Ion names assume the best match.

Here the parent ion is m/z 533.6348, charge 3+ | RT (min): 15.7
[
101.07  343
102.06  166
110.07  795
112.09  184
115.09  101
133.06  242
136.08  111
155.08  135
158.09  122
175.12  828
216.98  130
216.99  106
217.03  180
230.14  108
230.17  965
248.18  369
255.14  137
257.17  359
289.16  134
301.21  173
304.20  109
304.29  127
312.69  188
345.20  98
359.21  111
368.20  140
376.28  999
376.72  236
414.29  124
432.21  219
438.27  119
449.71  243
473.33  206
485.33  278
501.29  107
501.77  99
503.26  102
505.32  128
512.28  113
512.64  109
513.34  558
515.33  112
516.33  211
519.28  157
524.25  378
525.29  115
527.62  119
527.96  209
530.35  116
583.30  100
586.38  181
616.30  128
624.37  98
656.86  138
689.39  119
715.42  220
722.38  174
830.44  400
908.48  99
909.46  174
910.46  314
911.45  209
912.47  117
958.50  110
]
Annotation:
mz,ion
101.07,imm(Q)
102.06,imm(E)
110.07,imm(H)
230.17,whole tag
257.17,y2++
301.21,b1
312.69,y3-NH3++
376.28,y1
376.72,y4-NH3++
414.29,b2
485.33,b3
513.34,y2
527.96,p-NH3+++
586.38,b4
624.37,y3-NH3
715.42,b5
830.44,b6
958.50,b7
Likeliest peptide: (tmt)-AIATEDQQHK(tmt)
Probability: 99%
Elemental formula: C63[13C]8H117N17[15N]2O22
Calculated mass: 1597.8830 Da
Error: -0.2 ppm
Intensity explained: 45%
Bond coverage: 9 of 9
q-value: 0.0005
Source protein: Serine/threonine-protein kinase mTOR (Mtor, P42346)
Observed mass: 1597.883 Da
Peptide ends: one end was not made by the enzyme

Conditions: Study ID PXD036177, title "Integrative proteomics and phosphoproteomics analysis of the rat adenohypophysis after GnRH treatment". The sample material stems from Rattus norvegicus. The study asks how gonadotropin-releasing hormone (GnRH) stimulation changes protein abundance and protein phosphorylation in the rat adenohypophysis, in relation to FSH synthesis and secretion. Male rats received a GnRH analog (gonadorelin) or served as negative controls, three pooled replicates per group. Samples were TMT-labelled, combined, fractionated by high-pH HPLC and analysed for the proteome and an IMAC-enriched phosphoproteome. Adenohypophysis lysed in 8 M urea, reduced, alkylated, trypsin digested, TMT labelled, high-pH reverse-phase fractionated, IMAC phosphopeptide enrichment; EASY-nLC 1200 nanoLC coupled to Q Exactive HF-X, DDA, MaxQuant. Recorded for this sample: material: adenohypophysis; multiplexed conditions: negative control and GnRH (gonadorelin) treated. Digestion protease: trypsin. Method used for fragmentation: HCD.